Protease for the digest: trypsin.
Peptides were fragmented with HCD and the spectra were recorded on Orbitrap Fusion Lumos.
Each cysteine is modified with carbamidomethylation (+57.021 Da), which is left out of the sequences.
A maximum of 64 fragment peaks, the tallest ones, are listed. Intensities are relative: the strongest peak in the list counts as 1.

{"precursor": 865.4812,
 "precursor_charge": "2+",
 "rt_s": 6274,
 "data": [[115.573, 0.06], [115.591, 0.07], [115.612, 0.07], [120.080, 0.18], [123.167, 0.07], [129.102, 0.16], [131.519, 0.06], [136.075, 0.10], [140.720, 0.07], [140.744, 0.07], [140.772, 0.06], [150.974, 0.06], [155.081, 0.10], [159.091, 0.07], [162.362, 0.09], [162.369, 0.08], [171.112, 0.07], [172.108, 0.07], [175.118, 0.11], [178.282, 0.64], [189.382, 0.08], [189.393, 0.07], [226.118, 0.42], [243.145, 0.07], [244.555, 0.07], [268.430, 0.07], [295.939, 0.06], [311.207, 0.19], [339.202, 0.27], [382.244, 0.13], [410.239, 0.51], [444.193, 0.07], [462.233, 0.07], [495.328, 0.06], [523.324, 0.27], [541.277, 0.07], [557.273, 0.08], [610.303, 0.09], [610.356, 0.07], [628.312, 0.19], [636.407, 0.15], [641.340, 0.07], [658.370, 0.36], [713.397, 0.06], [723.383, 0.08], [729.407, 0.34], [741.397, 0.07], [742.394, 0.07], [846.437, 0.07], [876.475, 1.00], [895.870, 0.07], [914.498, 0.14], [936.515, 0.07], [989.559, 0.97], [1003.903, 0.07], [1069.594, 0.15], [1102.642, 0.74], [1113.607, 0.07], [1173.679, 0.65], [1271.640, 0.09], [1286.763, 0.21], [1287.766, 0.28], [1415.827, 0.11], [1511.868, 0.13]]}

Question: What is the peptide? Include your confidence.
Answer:
* MSPGALAIIFAPCLLR (99%)

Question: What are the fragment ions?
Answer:
175.118,y1
658.370,y5
729.407,y6
876.475,y7
989.559,y8
1102.642,y9
1173.679,y10
1286.763,y11
1511.868,y14
444.193,b5
557.273,b6
628.312,b7
741.397,b8
641.340,y5-NH3
610.303,b7-H2O
723.383,b8-H2O
713.397,a8
155.081,int. PG
226.118,int. PGA
339.202,int. PGAL
410.239,int. PGALA
523.324,int. PGALAI
120.080,imm. F
1287.766,y11 M+1